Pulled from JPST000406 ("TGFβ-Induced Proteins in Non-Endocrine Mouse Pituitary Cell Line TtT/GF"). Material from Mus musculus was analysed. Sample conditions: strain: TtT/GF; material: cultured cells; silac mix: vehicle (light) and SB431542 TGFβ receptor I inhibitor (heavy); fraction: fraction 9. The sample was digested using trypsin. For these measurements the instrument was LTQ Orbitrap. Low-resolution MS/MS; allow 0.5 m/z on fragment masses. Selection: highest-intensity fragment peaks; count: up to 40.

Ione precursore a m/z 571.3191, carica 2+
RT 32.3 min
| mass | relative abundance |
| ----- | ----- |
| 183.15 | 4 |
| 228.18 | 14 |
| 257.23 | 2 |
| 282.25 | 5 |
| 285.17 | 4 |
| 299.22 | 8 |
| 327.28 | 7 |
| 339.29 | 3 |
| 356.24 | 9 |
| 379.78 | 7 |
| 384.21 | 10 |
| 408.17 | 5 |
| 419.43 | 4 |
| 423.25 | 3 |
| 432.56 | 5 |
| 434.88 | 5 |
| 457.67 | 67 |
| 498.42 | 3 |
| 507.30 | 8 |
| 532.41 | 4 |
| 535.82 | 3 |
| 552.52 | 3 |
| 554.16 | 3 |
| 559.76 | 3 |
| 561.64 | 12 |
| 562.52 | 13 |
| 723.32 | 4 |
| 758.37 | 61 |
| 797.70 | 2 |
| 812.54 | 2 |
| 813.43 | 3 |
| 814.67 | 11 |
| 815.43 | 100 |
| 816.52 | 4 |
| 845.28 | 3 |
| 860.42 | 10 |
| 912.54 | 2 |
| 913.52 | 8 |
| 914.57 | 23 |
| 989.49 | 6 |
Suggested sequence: AGVVGPELHEK[Label:13C(6)]
Match probability: 99%
Lower-ranked matches: -
Modified residues: a heavy SILAC label on K11; Precursor error: +0.2 ppm; Share of listed intensity explained: 82%; Bond coverage: 9 of 10; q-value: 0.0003; Protein: Plectin (Plec, Q9QXS1); Species: Mus musculus; Residues the ladder does not order: P6-E7
Peak identities: b3 228.18; y2 282.25; a4 299.22; b4 327.28; a5 356.24; y6²⁺ 379.78; b5 384.21; y7²⁺ 408.17; y3 419.43; y8²⁺ 457.67; y9²⁺ 507.30; y4 532.41; y10²⁺ 535.82; prec-H2O²⁺ 562.52; b8 723.32; y6 758.37; y7 815.43; y7 isotope 816.52; b9 860.42; y8 914.57; b10 989.49